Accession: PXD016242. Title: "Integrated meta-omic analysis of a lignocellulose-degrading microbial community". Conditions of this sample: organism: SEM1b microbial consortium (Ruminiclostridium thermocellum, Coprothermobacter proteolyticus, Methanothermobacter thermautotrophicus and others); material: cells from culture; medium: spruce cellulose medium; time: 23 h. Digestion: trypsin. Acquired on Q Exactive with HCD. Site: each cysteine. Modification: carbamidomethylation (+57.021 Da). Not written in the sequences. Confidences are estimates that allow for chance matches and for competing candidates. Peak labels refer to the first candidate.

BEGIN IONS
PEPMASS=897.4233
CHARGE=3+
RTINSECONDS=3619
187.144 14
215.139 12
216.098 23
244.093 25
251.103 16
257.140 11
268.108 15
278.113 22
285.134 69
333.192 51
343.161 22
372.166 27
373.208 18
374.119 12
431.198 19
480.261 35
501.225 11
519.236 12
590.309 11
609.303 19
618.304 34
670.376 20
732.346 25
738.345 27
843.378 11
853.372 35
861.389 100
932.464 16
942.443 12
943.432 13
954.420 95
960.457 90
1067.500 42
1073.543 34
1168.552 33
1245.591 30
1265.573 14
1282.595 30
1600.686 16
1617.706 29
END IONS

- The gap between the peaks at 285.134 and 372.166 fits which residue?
  Gap: 87.032 | Match: serine (S) | Residue mass: 87.032

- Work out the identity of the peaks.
  int TL-CO 187.144
int TL 215.139
int NT 216.098
int NE 244.093
a2 257.140
int YN 278.113
b2 285.134
y2 333.192
int VNE 343.161
b3 372.166
int DEE 374.119
b7(2+) 431.198
y3 480.261
b4-H2O 501.225
b4 519.236
a5 590.309
y4 609.303
b5 618.304
b6 732.346
y5 738.345
b7-H2O 843.378
y6 853.372
b7 861.389
a8 932.464
b8-H2O 942.443
b8-NH3 943.432
y7 954.420
b8 960.457
y8 1067.500
b9 1073.543
y9 1168.552
b11 1245.591
y10-NH3 1265.573
y10 1282.595
y13-NH3 1600.686
y13 1617.706

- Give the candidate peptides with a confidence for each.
  #1 FHSFVNEVIGDYNTLTDEEFWK	0.99

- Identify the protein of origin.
  DUF1911 domain-containing protein (Cthe_2010, A3DGZ5, Acetivibrio thermocellus), residues 288 to 309 (shared; other genes: 1).